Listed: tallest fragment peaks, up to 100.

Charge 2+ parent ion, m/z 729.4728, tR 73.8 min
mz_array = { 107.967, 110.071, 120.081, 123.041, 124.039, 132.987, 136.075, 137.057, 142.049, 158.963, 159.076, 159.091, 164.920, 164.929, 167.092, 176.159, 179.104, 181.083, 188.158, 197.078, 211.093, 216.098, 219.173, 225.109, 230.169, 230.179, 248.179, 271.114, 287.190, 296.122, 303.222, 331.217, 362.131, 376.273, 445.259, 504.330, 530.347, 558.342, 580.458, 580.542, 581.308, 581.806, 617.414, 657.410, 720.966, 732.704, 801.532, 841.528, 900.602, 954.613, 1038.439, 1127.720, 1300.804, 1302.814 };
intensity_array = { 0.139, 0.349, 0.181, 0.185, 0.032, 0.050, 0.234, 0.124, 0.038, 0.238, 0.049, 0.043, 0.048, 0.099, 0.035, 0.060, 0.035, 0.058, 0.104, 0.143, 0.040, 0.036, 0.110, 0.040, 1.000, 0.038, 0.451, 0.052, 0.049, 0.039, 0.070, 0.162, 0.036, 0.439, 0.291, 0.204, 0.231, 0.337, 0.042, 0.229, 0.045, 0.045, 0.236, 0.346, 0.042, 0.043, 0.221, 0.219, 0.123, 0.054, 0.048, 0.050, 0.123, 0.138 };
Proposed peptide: (+229.16)-TNIVALLQK(+229.16)
How sure: high
Modified residues: a TMT 6/10/11-plex tag on the N-terminus and a TMT 6/10/11-plex tag on K9 | Formula: C61[13C]8H122N14[15N]2O17 | Error: -5.0 ppm | Matched intensity: 51% | Taxon: Mus musculus
Labelled peaks:
cleaved tag	230.169
y1	376.273
b4	657.410
b3	558.342
b2	445.259
y3	617.414
a3	530.347
y5	801.532
b6	841.528
y2	504.330
b1	331.217
y6	900.602
a1	303.222
b7	954.613
y8	1127.720
prec-NH3^2+	720.966

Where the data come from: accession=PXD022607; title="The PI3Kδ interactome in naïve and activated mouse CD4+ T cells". Material from Mus musculus was analysed. Conditions of this sample: material: CD4+ T cell blasts; extract: streptavidin affinity purification; mixed: p110δ-AviTag vs control pull-down, unstimulated vs TCR-stimulated. Digestion enzyme: trypsin. Recorded with HCD fragmentation (instrument: Q Exactive Plus).